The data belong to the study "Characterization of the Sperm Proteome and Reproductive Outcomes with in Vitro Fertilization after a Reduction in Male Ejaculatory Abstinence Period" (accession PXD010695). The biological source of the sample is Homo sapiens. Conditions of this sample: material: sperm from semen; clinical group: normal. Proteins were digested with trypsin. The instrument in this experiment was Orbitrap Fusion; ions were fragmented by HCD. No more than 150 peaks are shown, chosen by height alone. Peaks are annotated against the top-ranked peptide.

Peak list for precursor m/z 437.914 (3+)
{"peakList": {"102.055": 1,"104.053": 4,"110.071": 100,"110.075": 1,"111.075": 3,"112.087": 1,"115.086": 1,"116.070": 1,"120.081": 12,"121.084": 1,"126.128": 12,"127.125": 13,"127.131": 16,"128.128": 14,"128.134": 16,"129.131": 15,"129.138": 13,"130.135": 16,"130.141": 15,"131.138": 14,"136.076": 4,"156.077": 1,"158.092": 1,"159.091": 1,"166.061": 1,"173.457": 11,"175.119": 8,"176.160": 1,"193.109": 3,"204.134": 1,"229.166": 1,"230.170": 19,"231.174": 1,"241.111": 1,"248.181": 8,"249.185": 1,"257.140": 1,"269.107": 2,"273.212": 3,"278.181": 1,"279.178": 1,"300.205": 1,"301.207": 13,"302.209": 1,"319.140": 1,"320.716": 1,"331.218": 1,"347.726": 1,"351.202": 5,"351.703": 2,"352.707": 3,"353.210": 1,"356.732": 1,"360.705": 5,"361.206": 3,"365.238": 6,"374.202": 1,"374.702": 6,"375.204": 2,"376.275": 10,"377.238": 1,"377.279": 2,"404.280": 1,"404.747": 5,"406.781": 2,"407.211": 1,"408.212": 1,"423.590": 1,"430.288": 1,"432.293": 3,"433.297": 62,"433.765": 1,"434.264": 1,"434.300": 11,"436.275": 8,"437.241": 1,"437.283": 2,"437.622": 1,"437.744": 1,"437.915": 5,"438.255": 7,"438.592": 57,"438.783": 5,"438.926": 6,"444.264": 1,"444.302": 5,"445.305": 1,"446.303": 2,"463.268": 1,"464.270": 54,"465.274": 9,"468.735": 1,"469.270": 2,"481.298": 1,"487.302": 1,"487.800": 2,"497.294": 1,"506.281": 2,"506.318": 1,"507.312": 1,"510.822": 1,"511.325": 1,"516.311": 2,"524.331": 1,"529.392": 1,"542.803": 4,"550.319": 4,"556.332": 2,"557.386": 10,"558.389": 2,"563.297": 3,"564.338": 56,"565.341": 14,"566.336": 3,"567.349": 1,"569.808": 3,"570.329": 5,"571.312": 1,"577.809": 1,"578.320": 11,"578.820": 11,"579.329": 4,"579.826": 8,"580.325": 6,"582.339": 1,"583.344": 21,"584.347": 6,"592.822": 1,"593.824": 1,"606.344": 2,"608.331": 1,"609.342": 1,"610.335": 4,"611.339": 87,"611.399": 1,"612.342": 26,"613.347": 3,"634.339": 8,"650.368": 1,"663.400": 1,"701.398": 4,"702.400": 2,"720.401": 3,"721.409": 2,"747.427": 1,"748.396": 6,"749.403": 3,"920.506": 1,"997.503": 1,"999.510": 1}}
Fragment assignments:
* 376.275 = y1
* 433.297 = y2
* 564.338 = y3
* 701.398 = y4
* 351.202 = y4^2
* 301.207 = b1
* 464.270 = b2
* 611.339 = b3
* 748.396 = b4
* 374.702 = b4^2
* 468.735 = b6^2
* 273.212 = a1
* 436.275 = a2
* 583.344 = a3
* 720.401 = a4
* 437.915 = prec^3
* 241.111 = HM-28 internal
* 269.107 = HM internal
* 104.053 = M immonium
* 110.071 = H immonium
* 120.081 = F immonium
* 136.076 = Y immonium
* 230.170 = intact tag
* 126.128 = reporter
* 127.125 = reporter
* 127.131 = reporter
* 128.128 = reporter
* 128.134 = reporter
* 129.131 = reporter
* 129.138 = reporter
* 130.135 = reporter
* 130.141 = reporter
* 131.138 = reporter
* 111.075 = H immonium+i
* 121.084 = F immonium+i
* 231.174 = intact tag+i
* 302.209 = b1+i
* 351.703 = y4^2+i
* 375.204 = b4^2+i
* 377.279 = y1+i
* 434.300 = y2+i
* 465.274 = b2+i
* 565.341 = y3+i
* 584.347 = a3+i
* 612.342 = b3+i
* 613.347 = b3+2i
* 702.400 = y4+i
* 721.409 = a4+i
* 749.403 = b4+i
Peptide call: [+229.1629]-AYFHMGK[+229.1629] (prob. 99%)
Modified residues: a TMT 6/10/11-plex tag on the N-terminus and a TMT 6/10/11-plex tag on K7 | Molecular formula: C56[13C]8H96N12[15N]2O13S | Calculated monoisotopic mass: 1310.7211 Da | Backbone bonds with an ion: 6 of 6 | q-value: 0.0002 | Protein's organism: Homo sapiens | Order not shown by the fragments: none